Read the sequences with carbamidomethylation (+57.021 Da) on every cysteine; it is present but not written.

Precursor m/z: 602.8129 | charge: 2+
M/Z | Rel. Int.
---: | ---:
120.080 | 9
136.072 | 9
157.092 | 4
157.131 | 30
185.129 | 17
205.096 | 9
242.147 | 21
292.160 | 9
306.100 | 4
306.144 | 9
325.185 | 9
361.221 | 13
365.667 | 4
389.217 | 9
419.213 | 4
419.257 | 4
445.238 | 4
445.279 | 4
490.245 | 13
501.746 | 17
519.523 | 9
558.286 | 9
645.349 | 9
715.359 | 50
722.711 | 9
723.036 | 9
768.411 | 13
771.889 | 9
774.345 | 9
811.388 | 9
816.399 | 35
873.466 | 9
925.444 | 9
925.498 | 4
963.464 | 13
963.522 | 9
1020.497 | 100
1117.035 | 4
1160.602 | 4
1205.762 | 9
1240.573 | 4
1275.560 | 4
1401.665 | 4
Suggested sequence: ALGFTPEGVADK
Certainty: 0.90
Also possible: nothing close
Modified residues: none | Elemental formula: C54H85N13O18 | Calculated monoisotopic mass: 1203.6136 Da | Matched intensity: 63% | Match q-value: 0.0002 | Residues whose order the peaks leave open: A1-L2, P6-K12
Fragment ions: immonium F = 120.08 | a2 = 157.13 | b2 = 185.13 | internal-GF = 205.10 | b3 = 242.15 | internal-GFT = 306.14 | a4 = 361.22 | b4 = 389.22 | y10-18^2 = 501.75 | y11-18^2 = 558.29 | y7 = 715.36 | y8 = 816.40 | y9 = 963.46 | y10 = 1020.50

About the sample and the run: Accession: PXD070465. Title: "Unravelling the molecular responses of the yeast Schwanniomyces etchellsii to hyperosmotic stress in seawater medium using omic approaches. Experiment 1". The sample: organism: Schwanniomyces etchellsii; strain: CECT 11406; material: yeast cells. Proteins were subjected to digestion with trypsin. Data acquired on TripleTOF 6600+.